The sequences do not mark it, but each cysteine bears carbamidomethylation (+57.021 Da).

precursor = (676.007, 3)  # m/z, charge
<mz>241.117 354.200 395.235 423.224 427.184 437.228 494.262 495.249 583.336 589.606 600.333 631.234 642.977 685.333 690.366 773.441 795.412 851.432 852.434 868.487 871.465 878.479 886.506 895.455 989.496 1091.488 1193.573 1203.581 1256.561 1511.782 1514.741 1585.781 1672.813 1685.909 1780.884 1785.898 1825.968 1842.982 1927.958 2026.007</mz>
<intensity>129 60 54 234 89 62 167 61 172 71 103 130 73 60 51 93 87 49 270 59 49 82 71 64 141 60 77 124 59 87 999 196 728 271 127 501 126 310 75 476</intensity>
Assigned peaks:
mz,ion
583.336,y4+
795.412,y6+
852.434,y7+
989.496,y8+
495.249,y8++
1203.581,y10+
1514.741,y13+
1585.781,y14+
1672.813,y15+
1785.898,y16+
241.117,b2+
354.200,b3+
423.224,b4-H2O+
494.262,b5-H2O+
2026.007,precursor+
427.184,int(PDVD)
437.228,int(WHL)
Likeliest peptide: [+26.0157]-VDISAPDVDVHGPDWHLK
Match probability: 0.80
Alternative assignments: anything else 0.20
Measured neutral mass: 2024.999 Da

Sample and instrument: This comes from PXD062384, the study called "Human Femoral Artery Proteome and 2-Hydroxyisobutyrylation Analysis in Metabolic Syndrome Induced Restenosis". Taxon: Homo sapiens. Peptides were generated by digestion with trypsin. MS used: timsTOF Pro. The peak lists were processed by MaxQuant, which moves fragments of known charge to their 1+ m/z.